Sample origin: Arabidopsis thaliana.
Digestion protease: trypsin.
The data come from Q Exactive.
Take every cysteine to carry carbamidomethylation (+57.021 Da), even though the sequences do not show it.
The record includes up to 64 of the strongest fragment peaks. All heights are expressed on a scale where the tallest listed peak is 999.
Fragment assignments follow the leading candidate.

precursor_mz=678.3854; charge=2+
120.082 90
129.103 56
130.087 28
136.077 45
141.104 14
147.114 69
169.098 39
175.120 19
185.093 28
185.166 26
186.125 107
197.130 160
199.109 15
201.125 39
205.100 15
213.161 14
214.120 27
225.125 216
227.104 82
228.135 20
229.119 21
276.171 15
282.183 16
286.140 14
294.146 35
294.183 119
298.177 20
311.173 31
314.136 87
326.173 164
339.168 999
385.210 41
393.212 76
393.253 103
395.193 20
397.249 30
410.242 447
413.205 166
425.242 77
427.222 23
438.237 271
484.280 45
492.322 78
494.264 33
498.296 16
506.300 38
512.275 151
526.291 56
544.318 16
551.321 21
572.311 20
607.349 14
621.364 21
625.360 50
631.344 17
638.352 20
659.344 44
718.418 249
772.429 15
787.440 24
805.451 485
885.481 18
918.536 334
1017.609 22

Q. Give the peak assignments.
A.
147.114 y1
294.183 y2
393.253 y3
492.322 y4
621.364 y5
718.418 y6
805.451 y7
918.536 y8
1017.609 y9
225.125 b2
339.168 b3
438.237 b4
551.321 b5
638.352 b6
129.103 y1-H2O
130.087 y1-NH3
276.171 y2-H2O
787.440 y7-H2O
197.130 a2
311.173 a3
410.242 a4
185.093 internal-SP
185.166 internal-VI-CO
186.125 internal-NV-CO
199.109 internal-PE-CO
201.125 internal-IS
213.161 internal-VI
214.120 internal-NV
227.104 internal-PE
228.135 internal-LN
229.119 internal-EV
298.177 internal-ISP
314.136 internal-SPE
326.173 internal-PEV
397.249 internal-VISP
413.205 internal-SPEV
425.242 internal-PEVV
427.222 internal-ISPE
572.311 internal-PEVVF
120.082 immonium F

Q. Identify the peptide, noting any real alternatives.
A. [-17.0265]-QLNVISPEVVFK - confident

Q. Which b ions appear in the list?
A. b2, b3, b4, b5 and b6.

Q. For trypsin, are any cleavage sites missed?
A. No missed cleavages.

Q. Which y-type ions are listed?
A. y1, y2, y3, y4, y5, y6, y7, y8 and y9.